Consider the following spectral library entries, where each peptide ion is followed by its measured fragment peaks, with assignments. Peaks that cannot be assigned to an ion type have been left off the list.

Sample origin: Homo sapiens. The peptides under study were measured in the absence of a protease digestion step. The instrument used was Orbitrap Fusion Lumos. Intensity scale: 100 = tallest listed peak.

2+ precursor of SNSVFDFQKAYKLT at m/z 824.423
(1647.836, 100%) prec,(1260.659, 56%) y10,(1528.776, 52%) b13,(1287.598, 40%) b11,(271.103, 24%) b3-18,
(1124.530, 23%) b10,(1113.592, 22%) y9,(289.114, 21%) b3,(370.171, 20%) b4-18,(1510.761, 18%) b13-18,
(1446.762, 17%) y12,(202.082, 17%) b2,(1500.784, 16%) a13,(1359.728, 13%) y11,(361.244, 10%) y3,
(998.566, 10%) y8,(723.438, 9%) y6,(1415.690, 8%) b12,(388.182, 7%) b4,(524.307, 6%) y4,
(292.165, 6%) int. YK,(233.149, 5%) y2,(1106.520, 5%) b10-18,(851.501, 5%) y7
Estimated confidence: high

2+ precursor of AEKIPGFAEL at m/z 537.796
(633.323, 100%) y6,(814.445, 96%) b8,(743.407, 77%) b7,(442.265, 69%) b4,(943.485, 61%) b9,
(243.133, 58%) y2-18,(715.414, 41%) a7,(874.504, 40%) y8,(201.087, 38%) b2,(502.229, 37%) int. PGFAE,
(132.102, 35%) y1,(786.451, 33%) a8,(173.092, 26%) a2,(120.081, 22%) imm. F,(424.257, 17%) b4-18
Estimated confidence: high

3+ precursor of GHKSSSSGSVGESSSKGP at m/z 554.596
(748.347, 100%) y8,(815.365, 35%) b9,(797.355, 33%) b9-18,(562.282, 31%) y6,(399.180, 24%) b9-18(2+),
(195.087, 20%) b2,(216.133, 19%) int. KS,(408.185, 12%) b9(2+),(971.447, 11%) b11,(448.714, 10%) b10-18(2+),
(388.217, 9%) y4,(691.321, 8%) y7,(173.092, 8%) y2,(116.070, 6%) y1,(301.185, 6%) y3,
(187.071, 6%) int. GE,(110.071, 4%) imm. H
Estimated confidence: high